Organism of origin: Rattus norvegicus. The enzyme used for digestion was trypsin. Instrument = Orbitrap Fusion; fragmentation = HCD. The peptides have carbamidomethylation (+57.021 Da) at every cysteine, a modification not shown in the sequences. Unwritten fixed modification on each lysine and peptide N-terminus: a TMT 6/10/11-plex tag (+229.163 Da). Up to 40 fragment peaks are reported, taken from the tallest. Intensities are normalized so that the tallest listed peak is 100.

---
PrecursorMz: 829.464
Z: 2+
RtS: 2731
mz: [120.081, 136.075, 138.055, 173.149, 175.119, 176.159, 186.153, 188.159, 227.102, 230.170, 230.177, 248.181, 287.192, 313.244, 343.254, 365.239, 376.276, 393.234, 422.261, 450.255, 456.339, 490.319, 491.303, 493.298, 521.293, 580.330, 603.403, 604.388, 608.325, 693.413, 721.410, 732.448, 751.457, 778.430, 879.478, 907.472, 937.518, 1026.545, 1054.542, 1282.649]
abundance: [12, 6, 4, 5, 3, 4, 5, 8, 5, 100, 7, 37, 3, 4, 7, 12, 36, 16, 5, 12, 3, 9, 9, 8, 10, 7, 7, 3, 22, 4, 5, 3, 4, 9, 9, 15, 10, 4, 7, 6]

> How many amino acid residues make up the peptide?
A total of 11 residues.

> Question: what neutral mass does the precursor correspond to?
1656.913 Da, the result of (m/z minus 1.00728) times 2.

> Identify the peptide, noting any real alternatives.
YGASIGEFIDK
Probability correct: 99%
Competing matches: nothing close

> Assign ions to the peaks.
120.081 -> imm F, 136.075 -> imm Y, 230.170 -> intact tag, 365.239 -> a1, 376.276 -> y1, 393.234 -> b1, 422.261 -> a2, 450.255 -> b2, 491.303 -> y2, 493.298 -> a3, 521.293 -> b3, 580.330 -> a4, 604.388 -> y3, 608.325 -> b4, 693.413 -> a5, 721.410 -> b5, 751.457 -> y4, 778.430 -> b6, 879.478 -> a7, 907.472 -> b7, 937.518 -> y6, 1026.545 -> a8, 1054.542 -> b8, 1282.649 -> b10

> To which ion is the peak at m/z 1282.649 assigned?
Ion: b10. m/z: 1282.649. Corresponds to the first 10 residues (YGASIGEFID), charge 1+.

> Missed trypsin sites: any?
There are none.

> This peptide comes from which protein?
ATP synthase peripheral stalk subunit b, mitochondrial (Atp5pb, P19511), residues 116 to 126.

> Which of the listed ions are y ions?
y1, y2, y3, y4 and y6.